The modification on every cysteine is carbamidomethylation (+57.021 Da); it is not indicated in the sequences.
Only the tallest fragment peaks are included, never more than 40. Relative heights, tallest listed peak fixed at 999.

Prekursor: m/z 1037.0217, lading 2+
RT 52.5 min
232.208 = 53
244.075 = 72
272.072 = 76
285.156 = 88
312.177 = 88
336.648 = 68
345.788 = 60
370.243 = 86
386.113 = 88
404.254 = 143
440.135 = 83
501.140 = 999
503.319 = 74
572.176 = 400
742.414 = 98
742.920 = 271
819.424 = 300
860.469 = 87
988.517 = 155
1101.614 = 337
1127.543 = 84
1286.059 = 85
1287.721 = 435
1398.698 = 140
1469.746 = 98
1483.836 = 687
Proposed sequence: QCNDAPVSVLQEDIVGSLK with an M+1 precursor (90%)
Elemental formula: C87H146N24O32S | Monoisotopic mass: 2071.0256 Da | Backbone bonds with an ion: 7 of 18 | From protein: Nipped-B-like protein (NIPBL, Q6KC79) | Location: 572-590 | Protein's organism: Homo sapiens | Measured neutral mass: 2072.029 Da (M+1 peak) | Order taken from the database: Q1-A5, P6-V7, S8-V9, E12-I14, G16-K19
Peak assignments:
232.208 = 53 "n/a"
244.075 = 72 "n/a"
272.072 = 76 "b2-NH3"
285.156 = 88 "n/a"
312.177 = 88 "n/a"
336.648 = 68 "n/a"
345.788 = 60 "n/a"
370.243 = 86 "n/a"
386.113 = 88 "b3-NH3"
404.254 = 143 "y4"
440.135 = 83 "n/a"
501.140 = 999 "b4-NH3"
503.319 = 74 "y5"
572.176 = 400 "b5-NH3"
742.414 = 98 "y14++"
742.920 = 271 "y14++ isotope"
819.424 = 300 "n/a"
860.469 = 87 "y8"
988.517 = 155 "y9"
1101.614 = 337 "y10"
1127.543 = 84 "n/a"
1286.059 = 85 "n/a"
1287.721 = 435 "y12"
1398.698 = 140 "n/a"
1469.746 = 98 "n/a"
1483.836 = 687 "y14"

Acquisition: Sample source (organism): Homo sapiens. Conditions of this sample: run type: fraction series; strain: MHCC97H; material: cells; health: hepatocellular carcinoma; method: Q Exactive, data-dependent LC-MS/MS; fraction: fraction 5. Fragmentation was carried out by HCD.